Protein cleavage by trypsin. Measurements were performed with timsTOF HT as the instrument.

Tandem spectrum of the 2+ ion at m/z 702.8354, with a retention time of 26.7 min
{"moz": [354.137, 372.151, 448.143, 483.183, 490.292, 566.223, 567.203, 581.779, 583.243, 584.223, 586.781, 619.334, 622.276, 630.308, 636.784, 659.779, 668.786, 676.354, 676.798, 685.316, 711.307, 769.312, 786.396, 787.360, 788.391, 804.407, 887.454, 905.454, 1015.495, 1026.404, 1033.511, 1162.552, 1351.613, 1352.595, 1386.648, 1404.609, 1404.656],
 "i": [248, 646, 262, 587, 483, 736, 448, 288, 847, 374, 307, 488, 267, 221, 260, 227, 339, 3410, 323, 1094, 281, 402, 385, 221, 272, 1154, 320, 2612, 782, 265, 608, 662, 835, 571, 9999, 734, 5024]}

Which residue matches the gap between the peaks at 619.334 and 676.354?
The peaks are 57.020 apart, matching glycine (G) with residue mass 57.021.

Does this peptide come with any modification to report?
No, there is none to report.

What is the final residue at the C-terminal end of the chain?
It is lysine (K).

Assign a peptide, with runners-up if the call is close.
QNEQTQGEELTK
Match probability: 0.99

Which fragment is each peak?
1404.656: precursor+ | 676.354: y6+ | 905.454: y8+ | 804.407: y7+ | 583.243: b5-H2O+ | 1015.495: y9-H2O+ | 1162.552: y10+ | 372.151: b3+ | 1033.511: y9+ | 483.183: b4-NH3+ | 619.334: y5+ | 490.292: y4+ | 769.312: b7-NH3+ | 786.396: y7-H2O+ | 584.223: b5-NH3+ | 887.454: y8-H2O+ | 581.779: y10++ | 711.307: b6-H2O+ | 1026.404: b9-H2O+ | 354.137: b3-H2O+

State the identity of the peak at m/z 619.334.
The peak at m/z 619.334 belongs to y5+, i.e. the last 5 residues (EELTK), charge 1+.

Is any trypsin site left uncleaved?
No missed cleavages.

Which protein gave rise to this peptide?
TolA protein (A0A6M4B7N5, Pseudomonas phage), residues 6 to 17.

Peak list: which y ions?
y4, y5, y6, y7, y8, y9 and y10.